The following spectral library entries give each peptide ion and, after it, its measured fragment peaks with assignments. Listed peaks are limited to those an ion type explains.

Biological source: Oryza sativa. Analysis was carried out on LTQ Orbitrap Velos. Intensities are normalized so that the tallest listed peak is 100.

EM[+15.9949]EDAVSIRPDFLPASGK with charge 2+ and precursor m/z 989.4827
102.056	2	a1
129.103	17	y1-H2O
130.087	7	y1-NH3
141.103	5	int. PA-CO
147.113	13	y1
169.098	10	int. PA
186.125	6	y2-H2O
187.108	2	y2-NH3
204.135	28	y2
213.088	6	b2-CH4SO
256.130	12	int. PAS
259.076	15	b2-H2O
273.157	4	y3-H2O
277.086	11	b2
291.167	50	y3
313.151	6	int. PASG
316.115	3	int. EDA
342.131	2	b3-CH4SO
362.205	7	y4
388.119	5	b3-H2O
406.128	2	b3
441.248	12	y5-H2O
457.155	2	b4-CH4SO
459.258	100	y5
463.150	2	int. M[+15.9949]EDA
503.146	11	b4-H2O
521.157	2	b4
528.195	4	b5-CH4SO
564.202	2	a5
572.343	7	y6
574.183	8	b5-H2O
592.193	5	b5
627.266	3	b6-CH4SO
644.359	4	y12++
673.252	2	b6-H2O
691.263	2	b6
693.900	3	y13++
719.412	10	y7
729.413	18	y14++
786.924	5	y15++
851.450	4	y16++
914.469	9	y9-NH3
931.492	8	y9
957.487	74	p-CH4SO++
980.482	15	p-H2O++
983.485	6	b9-CH4SO
1047.481	4	b9
1087.592	10	y10
1195.562	8	b11-CH4SO
1200.680	4	y11
1259.558	5	b11
1269.694	2	y12-H2O
1270.678	2	y12-NH3
1287.712	19	y12
1342.632	4	b12-CH4SO
1386.781	7	y13
1455.714	17	b13-CH4SO
1491.714	5	a13
1501.706	5	b13-H2O
1519.711	13	b13
1572.840	3	y15
1623.802	4	b15-CH4SO
1624.785	3	b15-CH4SO iso1
1687.798	2	b15
1701.902	3	y16
1710.826	3	b16-CH4SO
Match confidence: 0.99